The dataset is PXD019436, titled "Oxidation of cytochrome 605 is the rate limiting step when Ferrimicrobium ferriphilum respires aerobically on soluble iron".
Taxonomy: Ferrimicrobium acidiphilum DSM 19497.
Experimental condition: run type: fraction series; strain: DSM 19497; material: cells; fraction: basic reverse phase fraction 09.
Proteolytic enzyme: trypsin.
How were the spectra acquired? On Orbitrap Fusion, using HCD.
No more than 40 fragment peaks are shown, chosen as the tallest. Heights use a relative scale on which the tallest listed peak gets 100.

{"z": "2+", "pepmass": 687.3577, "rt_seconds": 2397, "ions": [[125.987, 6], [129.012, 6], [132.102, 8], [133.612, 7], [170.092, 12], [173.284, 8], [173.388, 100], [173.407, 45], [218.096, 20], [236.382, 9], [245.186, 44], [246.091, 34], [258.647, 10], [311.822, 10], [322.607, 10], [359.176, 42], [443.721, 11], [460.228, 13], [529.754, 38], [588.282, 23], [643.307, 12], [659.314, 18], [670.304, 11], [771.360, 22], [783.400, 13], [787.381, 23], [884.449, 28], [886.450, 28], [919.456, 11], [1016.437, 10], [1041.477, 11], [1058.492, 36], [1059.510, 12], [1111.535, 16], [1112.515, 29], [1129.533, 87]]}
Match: NMITGAAQVDGAIL
ID confidence: secure
PTMs: none | Theoretical neutral mass: 1372.7021 Da | Taxon: Ferrimicrobium acidiphilum | Residues the ladder does not order: N1-M2, G5-A6, D10-G11
Peak annotations: 132.102 [y1], 218.096 [a2], 245.186 [y2], 246.091 [b2], 359.176 [b3], 460.228 [b4], 588.282 [b6], 659.314 [b7], 787.381 [b8], 886.450 [b9], 1041.477 [b11-NH3], 1058.492 [b11], 1111.535 [b12-H2O], 1112.515 [b12-NH3], 1129.533 [b12]